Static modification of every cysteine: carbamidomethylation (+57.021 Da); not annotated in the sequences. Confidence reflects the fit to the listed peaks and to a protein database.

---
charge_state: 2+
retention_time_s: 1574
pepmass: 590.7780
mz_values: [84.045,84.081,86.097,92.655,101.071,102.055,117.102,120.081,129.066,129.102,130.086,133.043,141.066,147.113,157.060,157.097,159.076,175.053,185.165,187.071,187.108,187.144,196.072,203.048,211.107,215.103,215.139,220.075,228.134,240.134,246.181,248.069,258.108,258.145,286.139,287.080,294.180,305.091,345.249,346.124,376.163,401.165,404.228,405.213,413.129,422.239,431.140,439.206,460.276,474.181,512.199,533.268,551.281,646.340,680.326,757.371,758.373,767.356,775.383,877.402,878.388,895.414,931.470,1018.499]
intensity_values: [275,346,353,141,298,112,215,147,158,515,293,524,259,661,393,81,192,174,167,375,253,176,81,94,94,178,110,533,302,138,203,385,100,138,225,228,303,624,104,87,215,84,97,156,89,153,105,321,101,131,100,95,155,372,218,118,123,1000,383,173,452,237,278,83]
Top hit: ADVQSEEQFK, 99%
Matched intensity: 47%
Bonds covered: 8 of 9
From protein: 15-hydroxyprostaglandin dehydrogenase [NAD(+)] (zgc:56585, A0A671YDM0)
Observed mass: 1179.541 Da
Fragment annotation: 767.356: y6, 147.113: y1, 129.102: y1-H2O, 878.388: y7-NH3, 187.071: b2, 84.081: immonium K-NH3, 439.206: y7-H2O^2, 294.180: y2, 101.071: immonium Q, 130.086: y1-NH3, 84.045: immonium E-H2O, 895.414: y7, 286.139: b3, 680.326: y5, 159.076: a2, 877.402: y7-H2O, 405.213: y3-NH3, 551.281: y4, 422.239: y3, 120.081: immonium F, 258.145: a3, 474.181: internal-QSEE, 102.055: immonium E, 404.228: y3-H2O, 533.268: y4-H2O, 346.124: internal-SEE

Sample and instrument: Source species: Sparus aurata. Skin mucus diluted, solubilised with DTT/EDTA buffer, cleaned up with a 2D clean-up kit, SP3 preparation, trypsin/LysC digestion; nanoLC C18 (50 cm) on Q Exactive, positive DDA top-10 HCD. The sample: material: skin mucus; treatment: hypoxia. The proteins were cleaved with trypsin. What were the spectra measured on? Q Exactive.